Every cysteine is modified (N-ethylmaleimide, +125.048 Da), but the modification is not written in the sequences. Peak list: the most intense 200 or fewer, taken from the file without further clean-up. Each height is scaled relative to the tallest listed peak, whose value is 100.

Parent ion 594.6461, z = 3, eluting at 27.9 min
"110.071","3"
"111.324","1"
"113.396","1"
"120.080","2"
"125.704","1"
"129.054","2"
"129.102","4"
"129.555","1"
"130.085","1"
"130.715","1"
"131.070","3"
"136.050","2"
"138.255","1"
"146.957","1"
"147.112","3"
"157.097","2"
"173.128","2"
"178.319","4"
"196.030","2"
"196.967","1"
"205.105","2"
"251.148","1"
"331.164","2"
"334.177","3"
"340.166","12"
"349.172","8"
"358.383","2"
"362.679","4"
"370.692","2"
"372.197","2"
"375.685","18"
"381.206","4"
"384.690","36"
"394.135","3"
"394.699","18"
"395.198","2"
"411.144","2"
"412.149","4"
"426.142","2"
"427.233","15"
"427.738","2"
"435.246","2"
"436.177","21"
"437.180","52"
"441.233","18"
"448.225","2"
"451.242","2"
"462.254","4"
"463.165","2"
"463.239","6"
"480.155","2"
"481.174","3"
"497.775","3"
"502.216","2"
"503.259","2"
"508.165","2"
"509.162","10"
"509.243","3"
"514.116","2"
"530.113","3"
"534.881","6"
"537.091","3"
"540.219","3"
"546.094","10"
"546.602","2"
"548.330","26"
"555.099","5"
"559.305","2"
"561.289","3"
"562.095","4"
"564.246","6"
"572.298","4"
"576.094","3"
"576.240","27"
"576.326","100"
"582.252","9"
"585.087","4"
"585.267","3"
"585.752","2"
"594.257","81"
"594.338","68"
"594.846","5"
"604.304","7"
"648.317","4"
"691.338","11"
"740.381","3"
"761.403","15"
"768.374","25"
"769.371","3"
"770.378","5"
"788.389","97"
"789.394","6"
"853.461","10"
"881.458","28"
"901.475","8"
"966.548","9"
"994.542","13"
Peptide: RQHSSTAIIPSTSSGPR [strong]
Mods: none | Monoisotopic mass: 1780.9180 Da | Mass error: -0.9 ppm | Explained intensity: 37% | Bonds covered: 7 of 16 | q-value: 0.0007
What each peak is: imm H 110.071, b6-H2O^2+ 340.166, b6^2+ 349.172, b7-H2O^2+ 375.685, b7^2+ 384.690, y8^2+ 394.699, y8^2+ M+1 395.198, b8^2+ 441.233, y9^2+ 451.242, b9^2+ 497.775, y5 503.259, y6 604.304, y7 691.338, y15-H2O^2+ 740.381, b7 768.374, b7 M+1 769.371, y8-H2O 770.378, y8 788.389, y8 M+1 789.394, a8 853.461, b8 881.458, y9 901.475, a9 966.548, b9 994.542

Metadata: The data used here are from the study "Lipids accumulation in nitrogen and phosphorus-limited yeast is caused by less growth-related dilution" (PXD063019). The study covers Yarrowia lipolytica and Rhodotorula toruloides. Conditions of this sample: strain: IFO0880; material: cells; method: label-free data-dependent acquisition, Orbitrap Fusion Lumos. Digestion: trypsin. Precursor fragmentation: HCD.